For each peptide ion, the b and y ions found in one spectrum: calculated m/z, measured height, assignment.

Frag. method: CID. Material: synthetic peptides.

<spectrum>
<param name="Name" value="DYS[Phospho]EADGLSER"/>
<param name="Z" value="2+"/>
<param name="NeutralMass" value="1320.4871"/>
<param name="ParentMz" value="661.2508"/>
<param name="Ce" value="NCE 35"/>
<mass_to_charge>279.098 281.153 304.162 338.667 374.185 391.194 446.096 504.278 522.206 561.299 575.138 603.737 646.176 676.326 747.363 761.203 876.406 931.308 1018.340 1043.404 1147.383</mass_to_charge>
<I>120 90 90 20 20 999 100 90 669 370 100 779 120 500 290 140 100 200 90 280 30</I>
<ion>"b2" "y5²⁺" "y2" "y6²⁺" "y7²⁺" "y3" "b3" "y4" "y9²⁺" "y5" "b4" "y10²⁺" "b5" "y6" "y7" "b6" "y8" "b8" "b9" "y9" "b10"</ion>
</spectrum>

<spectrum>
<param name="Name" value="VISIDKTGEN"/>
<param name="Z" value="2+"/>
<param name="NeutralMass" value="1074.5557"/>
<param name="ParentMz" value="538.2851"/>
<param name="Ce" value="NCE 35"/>
<mass_to_charge>213.160 300.192 379.226 413.276 420.173 432.209 472.258 488.751 528.303 548.267 656.398 663.294 757.445 776.378 814.467 863.411 943.509</mass_to_charge>
<I>210 60 30 30 20 60 30 40 50 30 20 210 20 90 10 999 80</I>
<ion>"b2" "b3" "b7²⁺" "b4" "y4" "y8²⁺" "b9²⁺" "y9²⁺" "b5" "y5" "b6" "y6" "b7" "y7" "b8" "y8" "b9"</ion>
</spectrum>

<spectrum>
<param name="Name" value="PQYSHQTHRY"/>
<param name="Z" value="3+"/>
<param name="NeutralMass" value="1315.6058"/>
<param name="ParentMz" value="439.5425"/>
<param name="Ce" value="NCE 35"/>
<mass_to_charge>226.119 307.140 338.182 352.677 371.169 389.182 421.207 421.693 464.723 475.241 476.214 490.223 546.255 568.273 576.289 610.284 613.273 704.347</mass_to_charge>
<I>278 130 37 148 296 74 130 351 130 148 92 19 999 37 389 389 222 130</I>
<ion>"b2" "b5²⁺" "y2" "y5²⁺" "b6²⁺" "b3" "y6²⁺" "b7²⁺" "y7²⁺" "y3" "b4" "b8²⁺" "y8²⁺" "b9²⁺" "y4" "y9²⁺" "b5" "y5"</ion>
</spectrum>

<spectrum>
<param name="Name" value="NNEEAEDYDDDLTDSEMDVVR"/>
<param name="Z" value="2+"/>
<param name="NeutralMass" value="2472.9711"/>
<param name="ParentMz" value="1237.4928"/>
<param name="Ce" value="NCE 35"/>
<mass_to_charge>358.136 373.256 487.178 488.283 558.215 582.782 619.323 687.258 748.366 802.285 835.398 836.854 950.425 965.348 994.407 1051.472 1058.929 1080.375 1123.450 1164.557 1180.471 1195.402 1279.583 1310.429 1394.610 1423.513 1509.637 1524.561 1639.588 1672.701 1726.620 1787.728 1855.662 1916.770 1986.703 1987.807</mass_to_charge>
<I>30 60 70 120 70 10 190 130 220 180 609 160 659 160 20 999 20 180 120 380 70 180 350 160 380 170 809 120 180 460 30 430 50 230 70 240</I>
<ion>"b3" "y3" "b4" "y4" "b5" "y10²⁺" "y5" "b6" "y6" "b7" "y7" "y14²⁺" "y8" "b8" "y17²⁺" "y9" "y18²⁺" "b9" "y19²⁺" "y10" "y20²⁺" "b10" "y11" "b11" "y12" "b12" "y13" "b13" "b14" "y14" "b15" "y15" "b16" "y16" "b17" "y17"</ion>
</spectrum>

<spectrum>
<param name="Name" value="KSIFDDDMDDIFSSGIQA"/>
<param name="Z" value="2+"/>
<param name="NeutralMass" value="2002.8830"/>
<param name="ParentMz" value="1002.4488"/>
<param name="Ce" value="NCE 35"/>
<mass_to_charge>329.218 388.219 475.251 476.287 534.221 562.283 591.314 648.277 706.341 709.352 721.811 765.327 808.843 821.368 822.436 837.354 893.896 937.463 952.408 957.925 1052.490 1067.435 1182.462 1183.530 1295.546 1298.557 1413.584 1442.614 1528.611 1529.646 1616.678 1673.700 1675.679 1786.784 1788.763</mass_to_charge>
<I>10 10 50 20 10 100 50 10 60 190 70 40 40 100 150 170 230 70 110 999 40 120 130 70 420 40 60 370 20 140 120 50 20 250 20</I>
<ion>"b3" "y4" "y5" "b4" "b9²⁺" "y6" "b5" "b11²⁺" "b6" "y7" "b12²⁺" "b13²⁺" "b14²⁺" "b7" "y8" "b15²⁺" "b16²⁺" "y9" "b8" "b17²⁺" "y10" "b9" "b10" "y11" "b11" "y12" "y13" "b12" "y14" "b13" "b14" "b15" "y15" "b16" "y16"</ion>
</spectrum>

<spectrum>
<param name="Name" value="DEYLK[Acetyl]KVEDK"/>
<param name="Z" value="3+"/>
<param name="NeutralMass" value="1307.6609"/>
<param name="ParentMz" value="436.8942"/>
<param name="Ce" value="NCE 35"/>
<mass_to_charge>147.113 245.077 245.629 262.140 309.676 391.182 394.729 408.140 451.271 459.750 490.251 521.224 524.271 532.803 597.324 691.330</mass_to_charge>
<I>10 230 20 40 80 30 130 60 270 10 30 10 30 999 20 20</I>
<ion>"y1" "b2" "y4²⁺" "y2" "y5²⁺" "y3" "y6²⁺" "b3" "y7²⁺" "b7²⁺" "y4" "b4" "b8²⁺" "y8²⁺" "y9²⁺" "b5"</ion>
</spectrum>

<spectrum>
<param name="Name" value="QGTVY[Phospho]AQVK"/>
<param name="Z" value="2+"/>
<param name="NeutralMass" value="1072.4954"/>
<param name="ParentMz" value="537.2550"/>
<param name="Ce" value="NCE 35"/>
<mass_to_charge>186.087 246.181 287.135 374.240 386.203 394.191 445.277 473.226 629.233 688.307 700.270 787.375 828.329 888.423 927.397 945.444</mass_to_charge>
<I>80 80 30 60 70 240 899 70 30 999 40 220 10 120 60 20</I>
<ion>"b2" "y2" "b3" "y3" "b4" "y6²⁺" "y4" "y8²⁺" "b5" "y5" "b6" "y6" "b7" "y7" "b8" "y8"</ion>
</spectrum>

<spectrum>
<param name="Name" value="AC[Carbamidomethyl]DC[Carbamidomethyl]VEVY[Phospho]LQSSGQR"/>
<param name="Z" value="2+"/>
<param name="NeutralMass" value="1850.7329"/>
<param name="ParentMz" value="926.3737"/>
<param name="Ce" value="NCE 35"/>
<mass_to_charge>347.102 360.199 388.206 447.231 507.133 509.721 534.263 559.255 606.201 623.777 662.322 673.311 735.244 753.326 775.406 810.840 834.312 890.855 1018.435 1077.342 1117.504 1190.426 1246.546 1318.484 1345.615 1405.516 1492.548 1505.645 1549.570 1620.672 1677.628</mass_to_charge>
<I>40 110 20 150 130 20 480 60 180 60 270 50 210 70 350 270 629 260 999 290 450 260 240 270 160 190 30 70 40 60 90</I>
<ion>"b3" "y3" "y7²⁺" "y4" "b4" "y8²⁺" "y5" "y9²⁺" "b5" "y10²⁺" "y6" "y11²⁺" "b6" "y12²⁺" "y7" "y13²⁺" "b7" "y14²⁺" "y8" "b8" "y9" "b9" "y10" "b10" "y11" "b11" "b12" "y12" "b13" "y13" "b14"</ion>
</spectrum>

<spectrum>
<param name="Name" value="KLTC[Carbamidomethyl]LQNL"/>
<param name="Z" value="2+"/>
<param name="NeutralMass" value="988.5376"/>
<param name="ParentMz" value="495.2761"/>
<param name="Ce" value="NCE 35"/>
<mass_to_charge>242.186 246.145 343.234 372.707 374.203 429.729 487.287 503.265 616.349 647.318 744.407 748.366 858.450 861.450</mass_to_charge>
<I>150 410 190 70 230 400 330 150 480 180 999 190 350 20</I>
<ion>"b2" "y2" "b3" "b6²⁺" "y3" "b7²⁺" "y4" "b4" "b5" "y5" "b6" "y6" "b7" "y7"</ion>
</spectrum>

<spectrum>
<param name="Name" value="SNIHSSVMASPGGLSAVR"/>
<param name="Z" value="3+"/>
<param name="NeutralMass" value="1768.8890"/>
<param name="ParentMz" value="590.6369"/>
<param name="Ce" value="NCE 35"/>
<mass_to_charge>274.187 345.224 378.722 422.238 428.703 432.257 452.225 457.756 464.221 507.737 523.277 539.257 545.341 556.264 572.811 584.774 602.362 613.285 659.383 669.827 713.343 725.358 728.372 748.862 756.436 798.396 843.468 856.398 914.505 927.435 1014.467</mass_to_charge>
<I>20 50 999 130 20 140 30 30 130 380 40 20 60 70 120 80 90 50 190 120 80 70 20 60 669 40 90 80 30 90 280</I>
<ion>"y2" "y3" "y8²⁺" "y9²⁺" "b8²⁺" "y4" "b4" "y10²⁺" "b9²⁺" "b10²⁺" "y11²⁺" "b5" "y5" "b11²⁺" "y12²⁺" "b12²⁺" "y6" "b13²⁺" "y7" "b14²⁺" "b15²⁺" "b7" "y15²⁺" "b16²⁺" "y8" "b17²⁺" "y9" "b8" "y10" "b9" "b10"</ion>
</spectrum>

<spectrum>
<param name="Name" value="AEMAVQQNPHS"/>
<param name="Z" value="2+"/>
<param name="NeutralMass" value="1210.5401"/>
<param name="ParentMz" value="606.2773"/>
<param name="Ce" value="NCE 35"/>
<mass_to_charge>201.087 243.109 332.127 340.162 355.664 403.165 405.199 440.717 454.204 502.233 506.237 553.756 570.759 582.263 630.292 710.322 758.350 809.390 872.393 880.427 1011.468</mass_to_charge>
<I>90 240 330 380 20 380 30 90 689 889 999 100 10 629 420 969 480 639 260 330 80</I>
<ion>"b2" "y2" "b3" "y3" "y6²⁺" "b4" "y7²⁺" "y8²⁺" "y4" "b5" "y9²⁺" "b10²⁺" "y10²⁺" "y5" "b6" "y6" "b7" "y7" "b8" "y8" "y9"</ion>
</spectrum>

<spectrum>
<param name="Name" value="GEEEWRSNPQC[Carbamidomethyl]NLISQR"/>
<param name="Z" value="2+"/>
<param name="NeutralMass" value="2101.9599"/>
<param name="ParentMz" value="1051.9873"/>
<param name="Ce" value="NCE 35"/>
<mass_to_charge>390.210 445.157 503.294 616.378 631.236 730.421 736.873 744.302 787.337 800.844 829.913 857.386 874.369 890.451 894.434 958.955 988.412 1018.510 1023.477 1115.563 1213.523 1229.606 1316.638 1373.554 1487.597 1600.681 1713.765 1800.797 1928.856</mass_to_charge>
<I>40 10 30 40 20 50 30 20 90 20 999 20 50 70 360 749 270 30 20 410 80 100 230 30 40 50 100 20 70</I>
<ion>"y3" "b4" "y4" "y5" "b5" "y6" "y12²⁺" "b12²⁺" "b6" "b13²⁺" "y13²⁺" "b14²⁺" "b7" "y7" "y14²⁺" "y15²⁺" "b8" "y8" "y16²⁺" "y9" "b10" "y10" "y11" "b11" "b12" "b13" "b14" "b15" "b16"</ion>
</spectrum>